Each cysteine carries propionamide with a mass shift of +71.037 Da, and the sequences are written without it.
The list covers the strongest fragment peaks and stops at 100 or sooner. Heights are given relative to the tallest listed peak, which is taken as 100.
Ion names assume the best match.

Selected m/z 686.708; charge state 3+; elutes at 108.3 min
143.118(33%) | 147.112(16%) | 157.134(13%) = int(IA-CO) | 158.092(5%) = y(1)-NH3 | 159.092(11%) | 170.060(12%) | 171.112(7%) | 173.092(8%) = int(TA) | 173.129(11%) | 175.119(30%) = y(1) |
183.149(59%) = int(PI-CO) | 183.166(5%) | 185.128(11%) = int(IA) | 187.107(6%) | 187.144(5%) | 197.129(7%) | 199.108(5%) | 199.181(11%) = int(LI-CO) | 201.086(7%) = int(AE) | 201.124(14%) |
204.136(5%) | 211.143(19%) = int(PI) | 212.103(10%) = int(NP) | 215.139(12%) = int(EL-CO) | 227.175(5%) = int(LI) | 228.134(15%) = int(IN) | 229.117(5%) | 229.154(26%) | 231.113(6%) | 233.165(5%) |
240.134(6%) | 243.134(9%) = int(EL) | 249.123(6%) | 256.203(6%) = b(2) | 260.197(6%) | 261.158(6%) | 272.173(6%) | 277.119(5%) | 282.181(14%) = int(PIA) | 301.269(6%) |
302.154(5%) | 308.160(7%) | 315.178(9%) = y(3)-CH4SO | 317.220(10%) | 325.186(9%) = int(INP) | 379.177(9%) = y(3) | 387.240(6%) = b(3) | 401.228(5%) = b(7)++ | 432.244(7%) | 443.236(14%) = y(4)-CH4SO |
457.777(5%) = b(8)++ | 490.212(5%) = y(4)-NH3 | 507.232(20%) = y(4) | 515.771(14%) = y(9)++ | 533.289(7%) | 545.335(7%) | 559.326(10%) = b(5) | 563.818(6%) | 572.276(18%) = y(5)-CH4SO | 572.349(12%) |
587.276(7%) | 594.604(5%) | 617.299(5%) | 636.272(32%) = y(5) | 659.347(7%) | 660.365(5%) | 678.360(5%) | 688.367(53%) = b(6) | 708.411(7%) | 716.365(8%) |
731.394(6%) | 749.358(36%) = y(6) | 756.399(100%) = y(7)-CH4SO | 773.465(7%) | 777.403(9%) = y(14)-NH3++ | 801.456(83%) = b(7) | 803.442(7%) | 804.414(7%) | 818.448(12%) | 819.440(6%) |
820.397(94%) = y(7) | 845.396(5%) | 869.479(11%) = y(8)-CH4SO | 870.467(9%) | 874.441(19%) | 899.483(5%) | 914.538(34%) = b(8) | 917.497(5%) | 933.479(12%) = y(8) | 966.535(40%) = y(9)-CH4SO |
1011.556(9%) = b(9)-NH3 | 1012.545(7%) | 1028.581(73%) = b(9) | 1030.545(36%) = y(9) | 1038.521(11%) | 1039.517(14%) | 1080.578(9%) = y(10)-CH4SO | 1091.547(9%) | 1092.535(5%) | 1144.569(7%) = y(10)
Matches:
- IK[+14.0157]MTAELINPIAIEQGM[+15.9949]R, very likely
Bonds covered: 14 of 17; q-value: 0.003; Precursor neutral mass: 2057.102 Da; Order not fixed by the main ion series: I1-K2, T4-A5, G16-M17

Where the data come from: Recorded for this sample: method: Q Exactive HF. Digestion: trypsin. Dissociation method: HCD.